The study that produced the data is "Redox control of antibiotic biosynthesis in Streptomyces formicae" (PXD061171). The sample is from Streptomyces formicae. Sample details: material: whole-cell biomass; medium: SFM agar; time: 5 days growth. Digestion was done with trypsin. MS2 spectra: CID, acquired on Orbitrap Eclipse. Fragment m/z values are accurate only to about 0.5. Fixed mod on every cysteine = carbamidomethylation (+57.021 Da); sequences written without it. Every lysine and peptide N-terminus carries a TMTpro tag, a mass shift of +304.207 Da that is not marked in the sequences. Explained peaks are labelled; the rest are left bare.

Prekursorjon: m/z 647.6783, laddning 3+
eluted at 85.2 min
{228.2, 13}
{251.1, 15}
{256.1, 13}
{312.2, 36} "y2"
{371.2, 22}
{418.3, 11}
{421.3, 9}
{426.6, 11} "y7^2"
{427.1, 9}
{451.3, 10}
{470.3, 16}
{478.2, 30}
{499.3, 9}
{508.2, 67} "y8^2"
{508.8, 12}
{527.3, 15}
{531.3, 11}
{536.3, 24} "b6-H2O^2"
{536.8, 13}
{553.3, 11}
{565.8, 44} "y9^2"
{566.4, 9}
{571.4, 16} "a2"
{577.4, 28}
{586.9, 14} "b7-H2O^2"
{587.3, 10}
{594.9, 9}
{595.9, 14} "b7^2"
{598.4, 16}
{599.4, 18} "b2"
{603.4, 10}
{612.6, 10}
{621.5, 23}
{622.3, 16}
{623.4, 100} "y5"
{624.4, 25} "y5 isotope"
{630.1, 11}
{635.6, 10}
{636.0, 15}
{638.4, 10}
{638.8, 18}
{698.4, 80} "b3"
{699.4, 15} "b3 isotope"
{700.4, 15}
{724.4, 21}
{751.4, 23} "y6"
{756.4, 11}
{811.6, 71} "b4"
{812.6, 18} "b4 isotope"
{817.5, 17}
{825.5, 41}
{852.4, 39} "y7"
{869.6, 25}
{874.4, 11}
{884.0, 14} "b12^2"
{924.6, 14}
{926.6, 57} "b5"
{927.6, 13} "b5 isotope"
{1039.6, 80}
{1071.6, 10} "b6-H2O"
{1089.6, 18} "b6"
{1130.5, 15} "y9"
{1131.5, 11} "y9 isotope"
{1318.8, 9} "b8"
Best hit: FFVLN[Deamidated]YTQPVDHR [very high]
Calculated monoisotopic mass: 1940.0117 Da | Intensity explained: 54% | Cleavages seen: 9 of 12 | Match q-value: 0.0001 | Measured neutral mass: 1940.013 Da | Order taken from the database: F1-F2, P9-D11